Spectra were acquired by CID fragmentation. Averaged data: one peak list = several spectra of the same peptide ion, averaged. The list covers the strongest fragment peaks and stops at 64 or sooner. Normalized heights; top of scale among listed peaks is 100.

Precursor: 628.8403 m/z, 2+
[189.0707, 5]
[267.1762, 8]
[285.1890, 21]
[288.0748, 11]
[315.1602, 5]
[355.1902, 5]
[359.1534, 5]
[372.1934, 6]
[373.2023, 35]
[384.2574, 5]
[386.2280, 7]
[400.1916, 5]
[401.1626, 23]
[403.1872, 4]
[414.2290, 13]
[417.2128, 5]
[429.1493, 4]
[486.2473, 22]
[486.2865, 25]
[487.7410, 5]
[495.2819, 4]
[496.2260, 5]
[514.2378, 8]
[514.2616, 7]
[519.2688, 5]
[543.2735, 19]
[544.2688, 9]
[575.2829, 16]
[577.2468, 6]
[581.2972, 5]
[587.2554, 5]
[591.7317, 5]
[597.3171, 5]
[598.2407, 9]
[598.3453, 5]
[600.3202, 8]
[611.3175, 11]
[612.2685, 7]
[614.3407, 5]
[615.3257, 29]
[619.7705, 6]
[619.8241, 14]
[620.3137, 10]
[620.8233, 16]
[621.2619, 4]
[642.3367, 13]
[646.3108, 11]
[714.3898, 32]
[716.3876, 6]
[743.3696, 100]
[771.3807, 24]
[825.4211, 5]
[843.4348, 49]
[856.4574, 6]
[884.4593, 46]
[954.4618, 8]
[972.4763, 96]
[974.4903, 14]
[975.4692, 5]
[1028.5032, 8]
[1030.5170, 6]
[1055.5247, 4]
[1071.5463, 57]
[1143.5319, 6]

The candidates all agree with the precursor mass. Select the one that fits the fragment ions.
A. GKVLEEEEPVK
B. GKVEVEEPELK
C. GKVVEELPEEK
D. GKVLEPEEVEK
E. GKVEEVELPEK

Option: E; peptide: GKVEEVELPEK. b and y ions matched in the spectrum: 4 for A, 10 for B, 7 for C, 4 for D and 14 for E.

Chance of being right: 0.99
Fragment matches: 373.2023 -> y3, 486.2865 -> y4, 615.3257 -> y5, 714.3898 -> y6, 843.4348 -> y7, 972.4763 -> y8, 1071.5463 -> y9, 600.3202 -> y10^2+, 285.1890 -> b3, 414.2290 -> b4, 543.2735 -> b5, 642.3367 -> b6, 771.3807 -> b7, 884.4593 -> b8, 355.1902 -> y3-H2O, 597.3171 -> y5-H2O, 825.4211 -> y7-H2O, 954.4618 -> y8-H2O, 267.1762 -> b3-H2O, 386.2280 -> a4, 614.3407 -> a6, 856.4574 -> a8, 619.8241 -> p-H2O^2+, 620.3137 -> p-NH3^2+, 486.2473 -> KVEE internal, 544.2688 -> b5 iso1